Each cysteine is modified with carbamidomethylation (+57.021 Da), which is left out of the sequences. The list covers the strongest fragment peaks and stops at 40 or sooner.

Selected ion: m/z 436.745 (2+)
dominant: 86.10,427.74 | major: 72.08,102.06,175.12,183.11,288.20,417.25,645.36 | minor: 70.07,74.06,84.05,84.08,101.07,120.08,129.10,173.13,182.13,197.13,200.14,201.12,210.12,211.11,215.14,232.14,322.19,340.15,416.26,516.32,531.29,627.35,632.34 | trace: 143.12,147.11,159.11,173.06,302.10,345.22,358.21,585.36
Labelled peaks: 72.08 -> immonium V, 84.05 -> immonium E-H2O, 86.10 -> immonium L/I, 101.07 -> a1, 102.06 -> immonium E, 175.12 -> y1, 200.14 -> a2, 210.12 -> b2-H2O, 211.11 -> b2-NH3, 288.20 -> y2, 340.15 -> b3-NH3, 417.25 -> y3, 427.74 -> precursor-H2O++, 516.32 -> y4, 627.35 -> y5-H2O, 645.36 -> y5
Proposed sequence: QVEVELR (prob. 0.99)
Modifications: none | Chemical formula: C37H65N11O13 | Calculated monoisotopic mass: 871.4763 Da | Intensity explained: 60% | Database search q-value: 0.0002 | Residues whose order the peaks leave open: Q1-V2

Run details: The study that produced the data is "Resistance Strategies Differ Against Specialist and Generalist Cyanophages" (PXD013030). Digestion was done with trypsin. For these measurements the instrument was Q Exactive and fragmentation was done by HCD.